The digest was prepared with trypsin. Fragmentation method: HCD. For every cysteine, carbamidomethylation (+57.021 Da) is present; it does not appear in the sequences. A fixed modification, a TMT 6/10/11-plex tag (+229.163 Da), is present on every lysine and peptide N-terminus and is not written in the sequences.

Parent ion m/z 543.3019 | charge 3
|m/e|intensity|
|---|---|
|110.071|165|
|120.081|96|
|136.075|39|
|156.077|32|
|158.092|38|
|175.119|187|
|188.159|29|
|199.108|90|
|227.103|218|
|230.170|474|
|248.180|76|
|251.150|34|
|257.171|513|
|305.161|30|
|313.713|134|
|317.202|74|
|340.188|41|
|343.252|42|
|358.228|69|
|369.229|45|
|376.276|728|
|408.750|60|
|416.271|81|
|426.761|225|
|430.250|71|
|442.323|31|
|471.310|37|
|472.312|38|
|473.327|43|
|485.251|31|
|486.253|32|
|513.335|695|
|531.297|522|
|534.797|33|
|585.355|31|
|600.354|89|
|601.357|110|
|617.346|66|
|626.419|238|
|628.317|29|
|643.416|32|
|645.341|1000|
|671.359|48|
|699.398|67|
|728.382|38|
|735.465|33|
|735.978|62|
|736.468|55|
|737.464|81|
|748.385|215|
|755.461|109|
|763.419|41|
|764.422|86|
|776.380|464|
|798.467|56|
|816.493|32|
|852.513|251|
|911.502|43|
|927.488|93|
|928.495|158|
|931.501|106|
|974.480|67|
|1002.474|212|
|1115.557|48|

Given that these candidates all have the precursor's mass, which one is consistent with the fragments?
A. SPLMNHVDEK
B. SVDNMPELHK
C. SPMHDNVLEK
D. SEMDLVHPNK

Best fit: B
b and y ions matched to peaks: 2 for A, 15 for B, 2 for C and 2 for D.

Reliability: 99%
Fragment annotation:
645.341  b4
376.276  y1
513.335  y2
531.297  b3
257.171  y2++
230.170  intact tag
776.380  b5
852.513  y5
626.419  y3
426.761  y5++
227.103  internal-PE
748.385  a5
1002.474  b7
110.071  H immonium
313.713  y3++
755.461  y4
199.108  internal-PE-CO
416.271  b2
317.202  b1
974.480  a7
617.346  a4
1115.557  b8
369.229  y4-H2O++
340.188  internal-PEL
251.150  internal-LH
628.317  b4-NH3